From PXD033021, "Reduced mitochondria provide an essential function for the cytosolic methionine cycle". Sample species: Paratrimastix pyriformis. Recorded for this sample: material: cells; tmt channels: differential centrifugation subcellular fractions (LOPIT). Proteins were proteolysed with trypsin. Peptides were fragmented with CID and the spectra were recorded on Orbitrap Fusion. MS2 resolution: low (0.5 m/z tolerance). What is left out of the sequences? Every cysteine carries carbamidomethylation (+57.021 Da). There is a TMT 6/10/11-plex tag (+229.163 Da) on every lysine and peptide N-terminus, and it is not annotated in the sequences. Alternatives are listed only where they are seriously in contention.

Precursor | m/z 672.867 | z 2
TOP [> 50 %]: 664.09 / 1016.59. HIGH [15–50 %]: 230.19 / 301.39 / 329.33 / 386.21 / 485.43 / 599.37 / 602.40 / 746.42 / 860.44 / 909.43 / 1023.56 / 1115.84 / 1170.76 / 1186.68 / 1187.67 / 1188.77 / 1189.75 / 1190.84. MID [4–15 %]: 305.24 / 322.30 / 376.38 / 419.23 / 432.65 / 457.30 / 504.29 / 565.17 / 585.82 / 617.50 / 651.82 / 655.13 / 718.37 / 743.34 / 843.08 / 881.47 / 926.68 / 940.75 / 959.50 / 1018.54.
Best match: VGVNFYNFR
Estimated confidence: 0.99
Backbone bonds with an ion: 8 of 8 | Source protein: MFS transporter (PAPYR_7197, A0ABQ8UI42) | Location: 186-194 | Protein's organism: Paratrimastix pyriformis | Neutral mass: 1343.719 Da | Order not shown by the fragments: none
Annotated peaks:
* 1016.59 = y8
* 664.09 = p-H2O++
* 746.42 = y5
* 1023.56 = b7
* 599.37 = y4
* 860.44 = y6
* 909.43 = b6
* 329.33 = b1
* 485.43 = b3
* 301.39 = a1
* 386.21 = b2
* 1170.76 = b8
* 457.30 = a3
* 959.50 = y7
* 881.47 = a6
* 718.37 = a5
* 305.24 = y2-NH3
* 419.23 = y3-NH3
* 322.30 = y2